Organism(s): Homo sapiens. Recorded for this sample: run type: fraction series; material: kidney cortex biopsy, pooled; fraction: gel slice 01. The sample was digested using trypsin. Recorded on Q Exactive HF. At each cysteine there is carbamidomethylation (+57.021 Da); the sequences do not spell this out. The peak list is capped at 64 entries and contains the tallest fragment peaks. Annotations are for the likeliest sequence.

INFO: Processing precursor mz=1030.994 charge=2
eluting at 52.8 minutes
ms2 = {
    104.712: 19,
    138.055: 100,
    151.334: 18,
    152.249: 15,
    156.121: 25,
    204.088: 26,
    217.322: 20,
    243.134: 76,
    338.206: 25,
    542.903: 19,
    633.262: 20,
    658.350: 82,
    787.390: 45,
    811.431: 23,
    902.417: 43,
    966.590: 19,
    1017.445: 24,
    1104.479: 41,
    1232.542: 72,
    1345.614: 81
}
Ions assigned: 243.134 (b2); 338.206 (b3-18); 658.350 (y5); 787.390 (y6); 811.431 (b7-18); 902.417 (y7); 1017.445 (y8); 1104.479 (y9); 1232.542 (y10); 1345.614 (y11)
Leading candidate: ELLSSWLQSDDEPEKER, 99%
Modified residues: none
Formula: C88H137N23O34
Calculated monoisotopic mass: 2059.9698 Da
Share of listed intensity explained: 65%
Backbone bonds with an ion: 8 of 16
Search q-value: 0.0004
Source protein: Inter-alpha-trypsin inhibitor heavy chain H5 (ITIH5, Q86UX2)
Protein positions: 584-600
Order taken from the database: E1-L2, L3-W6, P13-R17